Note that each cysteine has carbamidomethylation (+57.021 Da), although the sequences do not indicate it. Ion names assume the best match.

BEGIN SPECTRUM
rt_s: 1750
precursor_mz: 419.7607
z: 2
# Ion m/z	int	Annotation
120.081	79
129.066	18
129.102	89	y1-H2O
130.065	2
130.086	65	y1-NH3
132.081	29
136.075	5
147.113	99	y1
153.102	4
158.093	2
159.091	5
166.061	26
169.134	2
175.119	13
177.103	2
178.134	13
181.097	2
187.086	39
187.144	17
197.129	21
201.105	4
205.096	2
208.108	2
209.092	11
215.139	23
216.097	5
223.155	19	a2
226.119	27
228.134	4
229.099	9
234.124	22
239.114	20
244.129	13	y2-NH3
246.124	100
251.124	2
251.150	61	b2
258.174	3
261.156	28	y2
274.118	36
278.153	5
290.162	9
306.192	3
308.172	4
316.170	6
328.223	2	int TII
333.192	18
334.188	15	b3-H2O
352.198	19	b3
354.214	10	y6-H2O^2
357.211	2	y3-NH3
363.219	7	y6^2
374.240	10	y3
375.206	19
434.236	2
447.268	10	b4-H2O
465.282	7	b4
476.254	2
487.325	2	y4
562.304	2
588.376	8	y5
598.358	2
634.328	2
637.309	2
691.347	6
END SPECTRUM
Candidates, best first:
  LHTIINK: 0.99
Modifications: none
Chemical formula: C38H67N11O10
Precursor mass error: -0.5 ppm
Bond coverage: 6 of 6
From protein: Flagellar assembly protein FliH (TDE_1217, Q73ND8)
Taxon: Treponema denticola
Observed mass: 837.507 Da
Order not fixed by the main ion series: none

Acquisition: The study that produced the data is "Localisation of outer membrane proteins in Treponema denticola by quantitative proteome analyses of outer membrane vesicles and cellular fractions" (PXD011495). Sample organism: Treponema denticola ATCC 35405. Experimental condition: strain: ATCC 35405. Peptides were produced with trypsin as the protease. MS/MS acquired on Q Exactive.